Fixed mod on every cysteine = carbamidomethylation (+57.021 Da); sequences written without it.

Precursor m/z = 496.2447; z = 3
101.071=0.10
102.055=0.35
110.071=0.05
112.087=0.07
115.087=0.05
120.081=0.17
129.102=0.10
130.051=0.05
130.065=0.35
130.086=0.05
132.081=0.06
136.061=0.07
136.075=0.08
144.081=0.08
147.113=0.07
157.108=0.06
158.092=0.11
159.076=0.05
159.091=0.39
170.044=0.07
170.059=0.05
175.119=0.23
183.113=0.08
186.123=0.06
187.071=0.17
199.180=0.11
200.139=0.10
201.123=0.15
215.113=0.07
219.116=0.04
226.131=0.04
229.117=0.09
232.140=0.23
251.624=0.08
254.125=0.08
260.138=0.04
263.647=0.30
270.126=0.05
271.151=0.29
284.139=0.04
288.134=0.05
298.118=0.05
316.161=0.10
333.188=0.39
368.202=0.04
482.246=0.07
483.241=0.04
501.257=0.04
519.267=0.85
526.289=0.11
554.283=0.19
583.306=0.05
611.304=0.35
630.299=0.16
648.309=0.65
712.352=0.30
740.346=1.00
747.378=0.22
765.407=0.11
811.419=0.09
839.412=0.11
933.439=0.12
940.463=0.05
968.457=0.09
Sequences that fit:
* RNPWGEVEWTGR | 99%
Formula: C66H95N21O19; Mass error: +0.6 ppm; Bond coverage: 10 of 11; Order taken from the database: R1-N2
Peak annotations:
  102.055 imm E
  112.087 imm R-NH3
  157.108 y1-H2O
  158.092 y1-NH3
  159.076 internal TG
  159.091 imm W
  175.119 y1
  187.071 internal GE
  201.123 internal EV-CO
  215.113 y2-NH3
  229.117 internal EV
  232.140 y2
  251.624 y4-NH3^2+
  254.125 b2-NH3
  260.138 y4^2+
  270.126 internal WT-H2O
  271.151 b2
  284.139 internal PW
  288.134 internal WT
  316.161 y3-NH3
  333.188 y3
  368.202 b3
  501.257 y4-H2O
  519.267 y4
  526.289 a4
  554.283 b4
  583.306 a5
  611.304 b5
  630.299 y5-H2O
  648.309 y5
  712.352 a6
  740.346 b6
  747.378 y6
  811.419 a7
  839.412 b7
  933.439 y8
  940.463 a8
  968.457 b8

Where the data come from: The sample is from Homo sapiens. Recorded for this sample: run type: fraction series; strain: HCCLM3; material: cells; health: hepatocellular carcinoma; method: Q Exactive, data-dependent LC-MS/MS. The spectra were recorded with HCD fragmentation.